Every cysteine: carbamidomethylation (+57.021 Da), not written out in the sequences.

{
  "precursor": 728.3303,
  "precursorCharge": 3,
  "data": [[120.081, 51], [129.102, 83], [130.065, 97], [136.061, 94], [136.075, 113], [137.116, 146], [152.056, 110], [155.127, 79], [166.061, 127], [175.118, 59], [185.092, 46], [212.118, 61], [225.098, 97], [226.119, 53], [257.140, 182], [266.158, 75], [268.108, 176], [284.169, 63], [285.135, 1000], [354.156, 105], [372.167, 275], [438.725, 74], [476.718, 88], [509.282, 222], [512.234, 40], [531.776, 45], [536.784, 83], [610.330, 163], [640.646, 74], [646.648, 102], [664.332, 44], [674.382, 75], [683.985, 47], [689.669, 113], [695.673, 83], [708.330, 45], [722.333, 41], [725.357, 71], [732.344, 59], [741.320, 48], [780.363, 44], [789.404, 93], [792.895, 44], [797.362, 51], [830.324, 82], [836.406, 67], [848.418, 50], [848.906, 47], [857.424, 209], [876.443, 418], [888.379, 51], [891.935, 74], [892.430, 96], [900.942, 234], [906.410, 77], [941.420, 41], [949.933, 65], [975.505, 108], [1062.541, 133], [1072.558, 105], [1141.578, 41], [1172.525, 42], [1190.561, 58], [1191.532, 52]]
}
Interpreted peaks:
* 155.127 = y1 +K[+8.0142]
* 284.169 = y2 +E
* 509.282 = y4 +PQ
* 610.330 = y5 +T
* 725.357 = y6 +D
* 975.505 = y8 +NK[+8.0142]
* 1072.558 = y9 +P
* 536.784 = y9 2+
* 906.410 = y15 2+
* 949.933 = y16 2+ +S
* 285.135 = b2 +FH
* 372.167 = b3 +S
* 137.116 = y1-H2O
* 266.158 = y2-H2O
* 708.330 = y6-NH3
* 1141.578 = y10-H3PO4
* 664.332 = y11-H3PO4 2+
* 857.424 = y15-H3PO4 2+
* 900.942 = y16-H3PO4 2+
* 354.156 = b3-H2O
* 941.420 = b16-H2O 2+
* 257.140 = a2
* 695.673 = parent-H3PO4 3+
* 722.333 = parent-H2O 3+
* 185.092 = internal SP
* 225.098 = internal HS
* 226.119 = internal PQ
* 120.081 = imm(F)
Best hit: FHSPSTTWS[+79.9663]PNK[+8.0142]DTPQEK[+8.0142] (prob. 0.98)
Modified residues: phosphorylation on S9, a heavy SILAC label on K12 and a heavy SILAC label on K18
Monoisotopic mass: 2181.9703 Da
Precursor error: -0.6 ppm
Explained intensity: 55%
Backbone bonds with an ion: 9 of 17

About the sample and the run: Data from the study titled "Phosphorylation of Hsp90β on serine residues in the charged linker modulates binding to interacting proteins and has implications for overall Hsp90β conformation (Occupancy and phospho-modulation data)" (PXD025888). The sample derives from Homo sapiens. The experiment used Orbitrap Fusion as its mass spectrometer.